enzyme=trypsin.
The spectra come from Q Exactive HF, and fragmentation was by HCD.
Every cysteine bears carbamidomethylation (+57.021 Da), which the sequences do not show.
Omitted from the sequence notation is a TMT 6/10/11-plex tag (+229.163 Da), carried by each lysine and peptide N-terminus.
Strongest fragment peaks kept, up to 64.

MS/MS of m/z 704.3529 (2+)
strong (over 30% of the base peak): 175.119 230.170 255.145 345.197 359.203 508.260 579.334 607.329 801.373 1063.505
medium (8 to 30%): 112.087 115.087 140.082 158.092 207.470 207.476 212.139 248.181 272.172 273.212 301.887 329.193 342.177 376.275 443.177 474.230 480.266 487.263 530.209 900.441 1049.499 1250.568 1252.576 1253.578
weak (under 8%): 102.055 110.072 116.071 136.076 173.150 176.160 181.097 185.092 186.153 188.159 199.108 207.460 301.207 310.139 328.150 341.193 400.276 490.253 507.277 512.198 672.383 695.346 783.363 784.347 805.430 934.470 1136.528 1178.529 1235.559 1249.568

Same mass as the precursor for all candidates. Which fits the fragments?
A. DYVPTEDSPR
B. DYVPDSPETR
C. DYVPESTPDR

Candidate A: DYVPTEDSPR.

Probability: 0.99
Ions assigned:
mz,ion
102.055,imm E
112.087,imm R-NH3
136.076,imm Y
158.092,y1-NH3
175.119,y1
181.097,internal PT-H2O
185.092,internal SP
199.108,internal PT
230.170,whole tag
255.145,y2-NH3
272.172,y2
310.139,internal PTE-H2O
328.150,internal PTE
341.193,y3-H2O
342.177,y3-NH3
345.197,b1
359.203,y3
443.177,internal PTED
474.230,y4
480.266,a2
490.253,b2-H2O
508.260,b2
530.209,internal PTEDS
579.334,a3
607.329,b3
695.346,parent-H2O²⁺
783.363,y7-H2O
784.347,y7-NH3
801.373,y7
805.430,b5
900.441,y8
934.470,b6
1049.499,b7
1063.505,y9
1136.528,b8